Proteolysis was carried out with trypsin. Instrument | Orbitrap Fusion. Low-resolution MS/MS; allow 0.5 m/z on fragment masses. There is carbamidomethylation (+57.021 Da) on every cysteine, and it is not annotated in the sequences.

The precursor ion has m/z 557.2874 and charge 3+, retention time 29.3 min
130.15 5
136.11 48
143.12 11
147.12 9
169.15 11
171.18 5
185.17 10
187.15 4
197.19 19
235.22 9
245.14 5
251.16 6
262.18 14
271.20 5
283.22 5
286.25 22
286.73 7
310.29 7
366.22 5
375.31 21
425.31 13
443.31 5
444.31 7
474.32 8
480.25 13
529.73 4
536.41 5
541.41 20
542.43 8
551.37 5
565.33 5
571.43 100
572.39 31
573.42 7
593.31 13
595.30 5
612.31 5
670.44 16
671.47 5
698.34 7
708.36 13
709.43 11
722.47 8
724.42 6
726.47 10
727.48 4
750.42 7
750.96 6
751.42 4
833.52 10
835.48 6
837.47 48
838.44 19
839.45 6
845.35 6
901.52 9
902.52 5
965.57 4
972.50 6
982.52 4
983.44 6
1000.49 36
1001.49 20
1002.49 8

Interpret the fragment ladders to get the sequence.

Neutral mass 1668.840 Da (precursor m/z 557.2874, 3+).

The y series is read from the C-terminus and starts from water plus a proton (19.018):
y1 147.12: +128.10 = K/Q
y2 262.18: +115.06 = D
y3 375.31: +113.13 = L/I
y4 474.32: +99.01 = V
y5 571.43: +97.11 = P
y6 670.44: +99.01 = V
y7 833.52: +163.08 = Y
Remaining mass between the last y ion and MH+: 836.33 = an open gap

From the N-terminus, the b series, with one proton (1.007) as its origin:
b2 251.16: +250.15 = a mass that would fit H + L/I, or S + Y
b3 366.22: +115.06 = D
b4 480.25: +114.03 = N
b5 593.31: +113.06 = L/I
b6 708.36: +115.05 = D
b7 837.47: +129.11 = E
b8 1000.49: +163.02 = Y

These steps get as far as {250.15}DNLDEYVPVLD(K/Q), leaving the gaps open. Each L may be isoleucine.

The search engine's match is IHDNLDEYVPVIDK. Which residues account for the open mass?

Gap 250.15 -> IH (250.143)
The whole peptide comes to 1668.836 Da, against 1668.840 measured.

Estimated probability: 99%
Peaks accounted for:
y1-NH3+	130.15
imm. Y	136.11
y1+	147.12
y2-NH3+	245.14
b2+	251.16
y2+	262.18
y5++	286.25
b3+	366.22
y3+	375.31
y4+	474.32
b4+	480.25
b9-H2O++	541.41
a5+	565.33
y5+	571.43
y5+ isotope	572.39
b5+	593.31
y6+	670.44
y6+ isotope	671.47
b6+	708.36
y7+	833.52
b7+	837.47
b7+ isotope	838.44
b8-NH3+	983.44
b8+	1000.49
b8+ isotope	1001.49